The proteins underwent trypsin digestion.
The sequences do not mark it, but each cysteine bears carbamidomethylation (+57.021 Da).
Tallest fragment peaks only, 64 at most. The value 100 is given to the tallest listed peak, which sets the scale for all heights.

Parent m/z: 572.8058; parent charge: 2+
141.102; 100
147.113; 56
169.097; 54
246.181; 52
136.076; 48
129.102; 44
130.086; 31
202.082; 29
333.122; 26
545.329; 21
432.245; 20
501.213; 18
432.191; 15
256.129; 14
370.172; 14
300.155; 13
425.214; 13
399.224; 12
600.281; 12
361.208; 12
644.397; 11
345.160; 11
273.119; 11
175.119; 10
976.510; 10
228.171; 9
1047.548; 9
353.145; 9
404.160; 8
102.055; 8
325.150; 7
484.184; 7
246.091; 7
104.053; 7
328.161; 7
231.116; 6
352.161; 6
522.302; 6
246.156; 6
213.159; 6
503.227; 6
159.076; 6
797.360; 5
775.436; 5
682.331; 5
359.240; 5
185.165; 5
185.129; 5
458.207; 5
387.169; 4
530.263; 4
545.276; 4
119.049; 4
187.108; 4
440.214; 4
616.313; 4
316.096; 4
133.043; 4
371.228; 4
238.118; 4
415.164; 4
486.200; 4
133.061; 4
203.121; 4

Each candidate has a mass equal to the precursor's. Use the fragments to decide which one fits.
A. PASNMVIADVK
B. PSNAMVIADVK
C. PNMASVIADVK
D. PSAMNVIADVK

It's A: PASNMVIADVK.

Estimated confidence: 0.99
Fragment ions: [(141.102, "a2"), (147.113, "y1"), (169.097, "b2"), (246.181, "y2"), (129.102, "y1-18"), (130.086, "y1-17"), (202.082, "int(SN)"), (333.122, "int(SNM)"), (545.329, "y5"), (432.245, "y4"), (501.213, "b5"), (432.191, "int(SNMV)"), (256.129, "b3"), (370.172, "b4"), (300.155, "int(IAD)"), (399.224, "int(VIAD)"), (600.281, "b6"), (361.208, "y3"), (644.397, "y6"), (345.160, "int(NMV)"), (273.119, "int(ASN)"), (976.510, "y9"), (228.171, "y2-18"), (1047.548, "y10"), (353.145, "b4-17"), (404.160, "int(ASNM)"), (484.184, "b5-17"), (246.091, "int(NM)"), (104.053, "M immonium"), (231.116, "int(MV)"), (352.161, "b4-18"), (213.159, "int(VI)"), (159.076, "int(AS)"), (775.436, "y7"), (185.165, "int(VI-28)"), (185.129, "int(IA)"), (238.118, "b3-18"), (203.121, "int(MV-28)")]